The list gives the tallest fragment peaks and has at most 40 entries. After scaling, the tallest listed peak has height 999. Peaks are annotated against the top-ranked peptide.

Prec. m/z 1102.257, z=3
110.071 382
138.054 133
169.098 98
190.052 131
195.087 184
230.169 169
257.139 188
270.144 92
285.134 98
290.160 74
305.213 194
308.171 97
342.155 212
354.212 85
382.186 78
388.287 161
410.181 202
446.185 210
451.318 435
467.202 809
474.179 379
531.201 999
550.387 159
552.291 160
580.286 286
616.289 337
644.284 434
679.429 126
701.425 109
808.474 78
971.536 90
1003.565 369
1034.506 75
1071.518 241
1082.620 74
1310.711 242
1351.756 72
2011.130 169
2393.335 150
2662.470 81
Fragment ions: [(110.07, "imm H"), (169.10, "internal-PA"), (190.05, "b1+"), (195.09, "internal-HG"), (257.14, "internal-FH-CO"), (270.14, "internal-PAT"), (285.13, "internal-FH"), (305.21, "tag ion"), (308.17, "internal-HGI"), (342.16, "internal-FHG"), (410.18, "b3-CH4SO+"), (446.19, "a3+"), (451.32, "y1+"), (467.20, "b4-CH4SO+"), (474.18, "b3+"), (531.20, "b4+"), (550.39, "y2+"), (580.29, "b5-CH4SO+"), (616.29, "a5+"), (644.28, "b5+"), (679.43, "y3+"), (701.43, "internal-PGNK(+304.21)"), (808.47, "y4+"), (971.54, "y5+"), (1310.71, "y8+"), (2011.13, "y12+")]
Top hit: (+42.01)-M(+15.99)FHGIPATPGVGAPGNK(+304.21)PELYEEVK(+304.21)
Chance of being right: 0.90
Explained intensity: 78%; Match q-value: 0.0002; Observed mass: 3303.749 Da

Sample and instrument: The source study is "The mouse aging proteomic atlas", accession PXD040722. Species sampled: Mus musculus. Recorded for this sample: strain: C57BL/6J; genotype: wild type; mixed in run: ages 6, 15, 24 and 30 months. The peptides come from proteins digested with trypsin. The instrument was Orbitrap Fusion Lumos.